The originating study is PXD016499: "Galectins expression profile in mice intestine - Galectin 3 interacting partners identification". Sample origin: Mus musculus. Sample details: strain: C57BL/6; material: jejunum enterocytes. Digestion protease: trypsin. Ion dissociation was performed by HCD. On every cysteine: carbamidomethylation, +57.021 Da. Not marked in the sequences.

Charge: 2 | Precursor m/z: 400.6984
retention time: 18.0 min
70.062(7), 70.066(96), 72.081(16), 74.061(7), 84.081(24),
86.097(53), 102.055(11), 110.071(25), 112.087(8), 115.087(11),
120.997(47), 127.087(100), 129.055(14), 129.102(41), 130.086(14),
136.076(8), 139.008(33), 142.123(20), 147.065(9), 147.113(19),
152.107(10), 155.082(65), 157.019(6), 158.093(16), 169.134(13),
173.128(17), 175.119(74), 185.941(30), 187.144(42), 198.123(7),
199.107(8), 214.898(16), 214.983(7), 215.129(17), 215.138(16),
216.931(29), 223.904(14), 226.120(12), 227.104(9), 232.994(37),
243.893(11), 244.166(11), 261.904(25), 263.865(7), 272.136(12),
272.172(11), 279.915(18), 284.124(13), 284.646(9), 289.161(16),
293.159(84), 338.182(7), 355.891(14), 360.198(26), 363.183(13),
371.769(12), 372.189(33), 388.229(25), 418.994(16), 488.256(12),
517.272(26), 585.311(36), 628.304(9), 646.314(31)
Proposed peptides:
  GPEEVNR	confident, 99%
Mods: none
Elemental formula: C32H53N11O13
Calculated monoisotopic mass: 799.3824 Da
Mass error: -0.2 ppm
Intensity explained: 38%
Cleavages seen: 6 of 6
Source protein: BAR/IMD domain-containing adapter protein 2-like 1 (Baiap2l1, Q9DBJ3)
Position in protein: 4-10
Stretches of unproven order: none
Peaks accounted for: y1 175.119; y2 289.161; y3 388.229; y4 517.272; y5 646.314; y6^2 372.189; b2 155.082; b3 284.124; y1-NH3 158.093; y2-NH3 272.136; y5-H2O 628.304; y6-H2O^2 363.183; a2 127.087; imm(P) 70.066; imm(V) 72.081; imm(E) 102.055; imm(R-NH3) 112.087